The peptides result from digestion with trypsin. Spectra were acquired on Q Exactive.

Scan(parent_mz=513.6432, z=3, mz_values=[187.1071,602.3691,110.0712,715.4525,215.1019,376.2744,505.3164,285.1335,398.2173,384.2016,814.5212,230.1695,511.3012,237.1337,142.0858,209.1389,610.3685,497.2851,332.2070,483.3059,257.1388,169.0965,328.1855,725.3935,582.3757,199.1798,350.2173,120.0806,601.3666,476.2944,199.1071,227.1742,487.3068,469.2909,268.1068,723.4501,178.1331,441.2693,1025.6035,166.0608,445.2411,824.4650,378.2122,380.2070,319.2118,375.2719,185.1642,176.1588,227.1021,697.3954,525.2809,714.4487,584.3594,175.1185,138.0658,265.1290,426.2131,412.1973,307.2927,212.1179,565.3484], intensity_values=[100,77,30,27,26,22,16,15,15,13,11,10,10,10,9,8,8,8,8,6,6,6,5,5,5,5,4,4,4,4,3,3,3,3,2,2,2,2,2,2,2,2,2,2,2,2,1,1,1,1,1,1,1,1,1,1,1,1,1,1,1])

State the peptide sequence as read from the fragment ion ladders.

The neutral mass calculated from the precursor m/z 513.6432 and charge 3+ is 1537.908 Da.

y series, reading in from the C-terminus, initial value water plus a proton (19.018):
y1 376.2744: +357.2566 = K(+229.16)
y2 505.3164: +129.0420 = E
y3 602.3691: +97.0527 = P
y4 715.4525: +113.0834 = L/I
y5 814.5212: +99.0687 = V
MH+ minus the last y ion: 724.39 = an unresolved gap

Reading the b ions from the N-terminus, with a proton (1.007) as the start:
b2 215.1019: +214.0946 = maybe D + V; order not shown
b3 328.1855: +113.0836 = L/I
b4 441.2693: +113.0838 = L/I
b6 725.3935: +284.1242 = maybe F + H; order not shown
b7 824.4650: +99.0715 = V

These singly charged ions give only part of the sequence: [gap 214.0946]LL[gap 284.1242]VLPEK(tmt). Read L as L or I.

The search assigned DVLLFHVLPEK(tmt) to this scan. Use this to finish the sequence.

214.0946: DV, 214.095 by calculation
284.1242: FH, 284.127 by calculation
Whole peptide: calculated 1537.907 Da, measured 1537.908.

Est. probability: 99%
Fragment matches: 110.07 -> immonium H, 120.08 -> immonium F, 187.11 -> a2, 199.11 -> int(PE-CO), 199.18 -> int(LL-CO), 209.14 -> int(HV-CO), 215.10 -> b2, 227.10 -> int(PE), 227.17 -> int(LL), 230.17 -> intact tag, 237.13 -> int(HV), 257.14 -> int(FH-CO), 285.13 -> int(FH), 328.19 -> b3, 350.22 -> int(HVL), 376.27 -> y1, 384.20 -> int(FHV), 398.22 -> int(LFH), 441.27 -> b4, 476.29 -> y6^2, 487.31 -> y2-H2O, 497.29 -> int(LFHV), 505.32 -> y2, 511.30 -> int(LLFH), 584.36 -> y3-H2O, 602.37 -> y3, 715.45 -> y4, 725.39 -> b6, 814.52 -> y5, 824.47 -> b7